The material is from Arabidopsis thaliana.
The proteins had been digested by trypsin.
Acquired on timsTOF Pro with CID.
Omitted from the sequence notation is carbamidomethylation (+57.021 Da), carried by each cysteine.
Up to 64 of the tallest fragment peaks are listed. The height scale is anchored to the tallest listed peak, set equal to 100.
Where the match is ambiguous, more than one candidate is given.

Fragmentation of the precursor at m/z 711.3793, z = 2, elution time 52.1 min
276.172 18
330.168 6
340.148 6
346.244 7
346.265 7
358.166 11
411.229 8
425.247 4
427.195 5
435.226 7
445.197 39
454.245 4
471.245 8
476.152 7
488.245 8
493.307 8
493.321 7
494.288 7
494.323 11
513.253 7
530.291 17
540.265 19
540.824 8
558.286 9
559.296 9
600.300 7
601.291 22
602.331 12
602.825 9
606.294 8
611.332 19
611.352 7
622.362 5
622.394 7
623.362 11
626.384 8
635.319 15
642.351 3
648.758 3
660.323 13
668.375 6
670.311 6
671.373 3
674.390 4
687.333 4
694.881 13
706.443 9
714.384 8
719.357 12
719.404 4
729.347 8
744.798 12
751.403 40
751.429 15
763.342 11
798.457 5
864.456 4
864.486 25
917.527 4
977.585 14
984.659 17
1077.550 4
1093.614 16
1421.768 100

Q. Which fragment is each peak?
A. 330.168 is b3; 346.244 is y3; 358.166 is internal IED; 445.197 is b4; 493.307 is y4; 540.265 is b5-H2O; 558.286 is b5; 602.331 is y10-H2O++; 602.825 is b10++; 611.332 is y10++; 622.362 is y5; 671.373 is b6; 751.403 is y6; 864.486 is y7; 977.585 is y8; 1421.768 is prec

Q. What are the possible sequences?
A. SIEDLLEEFKAK
Confidence in the match: 99%
Next best: none close

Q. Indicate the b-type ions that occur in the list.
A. b3, b4, b5, b6 and b10.

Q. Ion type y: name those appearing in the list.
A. y3, y4, y5, y6, y7, y8 and y10.

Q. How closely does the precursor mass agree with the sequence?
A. Taking 711.3798 as the calculated m/z, the error equals -0.6 ppm.